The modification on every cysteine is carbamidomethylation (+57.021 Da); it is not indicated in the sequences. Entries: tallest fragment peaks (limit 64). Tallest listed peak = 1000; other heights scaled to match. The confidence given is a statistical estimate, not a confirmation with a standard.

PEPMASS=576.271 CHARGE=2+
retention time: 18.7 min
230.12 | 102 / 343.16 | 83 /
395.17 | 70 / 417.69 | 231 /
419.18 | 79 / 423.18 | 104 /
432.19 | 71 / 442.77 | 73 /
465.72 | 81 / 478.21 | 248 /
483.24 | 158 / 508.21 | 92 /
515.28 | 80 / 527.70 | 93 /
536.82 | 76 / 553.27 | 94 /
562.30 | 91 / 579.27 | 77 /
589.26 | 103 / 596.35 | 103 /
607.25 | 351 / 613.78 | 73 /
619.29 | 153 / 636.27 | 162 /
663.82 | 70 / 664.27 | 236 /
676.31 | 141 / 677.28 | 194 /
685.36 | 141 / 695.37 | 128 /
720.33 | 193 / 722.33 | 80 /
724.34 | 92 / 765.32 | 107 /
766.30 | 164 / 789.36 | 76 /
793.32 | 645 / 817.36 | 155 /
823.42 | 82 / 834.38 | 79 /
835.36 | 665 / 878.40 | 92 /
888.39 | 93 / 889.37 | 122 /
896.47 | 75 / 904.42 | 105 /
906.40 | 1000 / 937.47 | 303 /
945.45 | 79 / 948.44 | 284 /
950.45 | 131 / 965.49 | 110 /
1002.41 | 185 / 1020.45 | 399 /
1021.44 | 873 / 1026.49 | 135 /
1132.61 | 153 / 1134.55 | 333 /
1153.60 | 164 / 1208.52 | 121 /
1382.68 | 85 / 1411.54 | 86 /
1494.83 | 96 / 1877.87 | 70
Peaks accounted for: 395.17 [HQE internal] | 478.21 [PDHQ internal] | 483.24 [y8^2+] | 607.25 [PDHQE internal] | 636.27 [a6] | 664.27 [b6] | 765.32 [a7] | 793.32 [b7] | 878.40 [a8] | 888.39 [b8-H2O] | 889.37 [b8-NH3] | 906.40 [b8] | 948.44 [y8-NH3] | 1002.41 [b9-H2O] | 1020.45 [b9]
Ranking:
#1 DAPDHQELNL | high
Modifications: none; Molecular formula: C48H74N14O19; Intensity explained: 37%; Bonds covered: 5 of 9; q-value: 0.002; Species: Homo sapiens; Termini: one end was not made by the enzyme; Stretches of unproven order: D1-A2, P3-Q6

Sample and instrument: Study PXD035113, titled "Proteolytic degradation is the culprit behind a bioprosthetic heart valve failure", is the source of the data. In terms of species, the sample is from Homo sapiens. Digestion protease: trypsin. Measurements were performed with maXis as the instrument.